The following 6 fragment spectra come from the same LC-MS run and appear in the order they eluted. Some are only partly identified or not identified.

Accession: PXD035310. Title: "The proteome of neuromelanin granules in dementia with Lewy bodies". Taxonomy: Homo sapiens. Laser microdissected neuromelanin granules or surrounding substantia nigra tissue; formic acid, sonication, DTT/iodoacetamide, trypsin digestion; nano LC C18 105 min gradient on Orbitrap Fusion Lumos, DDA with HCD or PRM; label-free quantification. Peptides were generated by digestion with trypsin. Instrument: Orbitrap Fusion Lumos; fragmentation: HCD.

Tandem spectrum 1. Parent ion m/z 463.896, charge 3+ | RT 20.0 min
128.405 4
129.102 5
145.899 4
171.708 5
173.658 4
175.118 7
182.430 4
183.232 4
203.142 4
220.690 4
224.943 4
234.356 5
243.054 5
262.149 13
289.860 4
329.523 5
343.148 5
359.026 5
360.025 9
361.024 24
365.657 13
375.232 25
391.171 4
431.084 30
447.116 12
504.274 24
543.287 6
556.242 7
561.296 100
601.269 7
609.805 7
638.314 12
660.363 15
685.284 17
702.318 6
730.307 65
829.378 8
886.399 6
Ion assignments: 175.118 y1; 262.149 y2; 375.232 y3; 504.274 y4; 561.296 y5; 660.363 y6; 609.805 y11++; 638.314 y12++; 601.269 b6; 730.307 b7; 365.657 b7++; 829.378 b8; 886.399 b9; 543.287 y5-H2O
Leading candidate: [+57.0215]-GGSRGEEVGELSR
ID confidence: very likely
Backbone bonds with an ion: 9 of 12
Residues whose order the peaks leave open: S3-E6

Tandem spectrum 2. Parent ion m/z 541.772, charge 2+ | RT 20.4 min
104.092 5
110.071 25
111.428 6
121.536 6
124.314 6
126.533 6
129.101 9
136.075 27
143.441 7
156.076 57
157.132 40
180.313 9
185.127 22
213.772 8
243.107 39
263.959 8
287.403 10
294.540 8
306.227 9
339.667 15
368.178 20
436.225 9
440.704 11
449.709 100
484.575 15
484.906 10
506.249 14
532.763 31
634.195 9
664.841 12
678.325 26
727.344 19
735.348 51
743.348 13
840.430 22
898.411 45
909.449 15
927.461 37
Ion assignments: 156.076 y1; 243.107 y2; 678.325 y6; 339.667 y6++; 735.348 y7; 368.178 y7++; 898.411 y8; 449.709 y8++; 506.249 y9++; 185.127 b2; 727.344 b7; 840.430 b8; 927.461 b9; 440.704 y8-H2O++; 909.449 b9-H2O; 157.132 a2; 532.763 parent-H2O++; 436.225 internal HGQI; 110.071 immonium H; 136.075 immonium Y
Leading candidate: ALYGHGQISH
ID confidence: near certain
Backbone bonds with an ion: 7 of 9
Residues whose order the peaks leave open: H5-Q7

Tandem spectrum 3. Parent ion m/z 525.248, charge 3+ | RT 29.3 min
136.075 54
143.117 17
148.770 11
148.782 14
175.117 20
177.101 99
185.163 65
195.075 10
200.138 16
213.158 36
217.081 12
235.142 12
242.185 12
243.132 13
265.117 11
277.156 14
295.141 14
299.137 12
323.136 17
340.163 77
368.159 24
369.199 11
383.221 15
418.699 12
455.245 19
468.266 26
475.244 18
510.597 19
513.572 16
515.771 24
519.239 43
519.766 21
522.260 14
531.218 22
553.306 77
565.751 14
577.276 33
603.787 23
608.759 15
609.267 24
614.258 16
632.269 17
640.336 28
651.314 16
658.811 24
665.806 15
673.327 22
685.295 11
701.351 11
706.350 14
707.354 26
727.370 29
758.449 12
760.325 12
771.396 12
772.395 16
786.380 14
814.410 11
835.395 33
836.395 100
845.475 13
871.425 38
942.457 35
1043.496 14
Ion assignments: 553.306 y5; 277.156 y5++; 640.336 y6; 727.370 y7; 814.410 y8; 871.425 y9; 942.457 y10; 1043.496 y11; 522.260 y11++; 603.787 y12++; 368.159 b2; 531.218 b3; 632.269 b4; 760.325 b6; 200.138 y2-H2O; 614.258 b4-H2O; 685.295 b5-H2O; 177.101 a1; 340.163 a2; 519.239 parent-H2O+++; 265.117 internal YT; 136.075 immonium Y
Leading candidate: [+57.0215]-FYYTAGSSSPTHAK
ID confidence: likely

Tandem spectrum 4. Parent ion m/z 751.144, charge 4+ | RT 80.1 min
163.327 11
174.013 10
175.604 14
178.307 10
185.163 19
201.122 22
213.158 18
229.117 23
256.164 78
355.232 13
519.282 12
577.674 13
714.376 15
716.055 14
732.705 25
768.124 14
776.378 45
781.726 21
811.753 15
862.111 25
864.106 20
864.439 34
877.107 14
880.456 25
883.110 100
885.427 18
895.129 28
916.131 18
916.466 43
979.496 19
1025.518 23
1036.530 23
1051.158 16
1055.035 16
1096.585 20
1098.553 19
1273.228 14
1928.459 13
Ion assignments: 1025.518 y9; 776.378 y13++; 979.496 y17++; 864.106 y23+++; 883.110 y24+++; 916.131 y25+++; 256.164 b3; 355.232 b4; 864.439 y23+++ isotope; 916.466 y25+++ isotope
Leading candidate: AALVGGTTM[+15.9949]IIGHVLPDK[+57.0215]ETSLVDAYEK
ID confidence: long shot
Alternative assignments: AALVGGTTM[+15.9949]IIGHVLPD[+57.0215]KETSLVDAYEK (long shot); AALVGGTTM[+15.9949]IIGHVLPDKE[+57.0215]TSLVDAYEK (long shot)
The peaks do not settle the modification site.

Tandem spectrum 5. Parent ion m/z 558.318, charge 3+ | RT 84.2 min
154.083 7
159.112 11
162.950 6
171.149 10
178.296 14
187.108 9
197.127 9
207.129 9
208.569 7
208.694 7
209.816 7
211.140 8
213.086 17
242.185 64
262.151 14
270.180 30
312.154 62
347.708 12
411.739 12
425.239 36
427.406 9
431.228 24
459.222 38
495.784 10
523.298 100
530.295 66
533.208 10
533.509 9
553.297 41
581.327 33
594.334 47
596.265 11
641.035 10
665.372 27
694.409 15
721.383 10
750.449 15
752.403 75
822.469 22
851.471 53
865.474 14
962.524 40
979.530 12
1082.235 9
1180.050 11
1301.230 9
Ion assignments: -
Leading candidate: none found

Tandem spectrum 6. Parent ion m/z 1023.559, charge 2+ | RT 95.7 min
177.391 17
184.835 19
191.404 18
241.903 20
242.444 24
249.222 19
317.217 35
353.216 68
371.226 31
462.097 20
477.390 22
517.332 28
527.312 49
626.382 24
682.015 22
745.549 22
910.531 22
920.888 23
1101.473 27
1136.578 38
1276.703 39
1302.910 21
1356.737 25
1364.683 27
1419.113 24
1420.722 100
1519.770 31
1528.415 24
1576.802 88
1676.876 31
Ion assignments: 317.217 y3; 517.332 y5; 1136.578 y11; 1420.722 y14; 1519.770 y15; 1576.802 y16; 371.226 b3; 527.312 b5; 626.382 b6; 910.531 b9; 353.216 b3-H2O
Leading candidate: [+57.0215]-ITVVGVGQVGM[+15.9949]AC[+57.0215]AISILGK
ID confidence: long shot